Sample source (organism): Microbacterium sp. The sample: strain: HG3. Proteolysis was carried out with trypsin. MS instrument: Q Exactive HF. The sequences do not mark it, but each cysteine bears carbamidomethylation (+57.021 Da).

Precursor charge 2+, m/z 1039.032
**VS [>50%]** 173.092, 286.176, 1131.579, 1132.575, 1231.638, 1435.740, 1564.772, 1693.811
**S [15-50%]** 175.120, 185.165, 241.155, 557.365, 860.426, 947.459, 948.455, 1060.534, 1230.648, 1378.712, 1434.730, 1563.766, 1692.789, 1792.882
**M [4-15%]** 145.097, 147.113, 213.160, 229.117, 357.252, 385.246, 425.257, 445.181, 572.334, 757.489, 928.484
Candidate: TALVEEGFVALSCGAFHIR
Confidence: secure
Elemental formula: C93H145N25O27S
From protein: Argininosuccinate synthase (argG, A0ACD4B6H0)
Assignments: y1 175.120 | y3 425.257 | y4 572.334 | y7 860.426 | y8 947.459 | y9 1060.534 | y10 1131.579 | y11 1230.648 | y13 1434.730 | y14 1563.766 | y15 1692.789 | b2 173.092 | b3 286.176 | b4 385.246 | b9-H2O 928.484 | a2 145.097 | a4 357.252 | internal-LV-CO 185.165 | internal-LV 213.160 | internal-VE 229.117 | y8 M+1 948.455 | y10 M+1 1132.575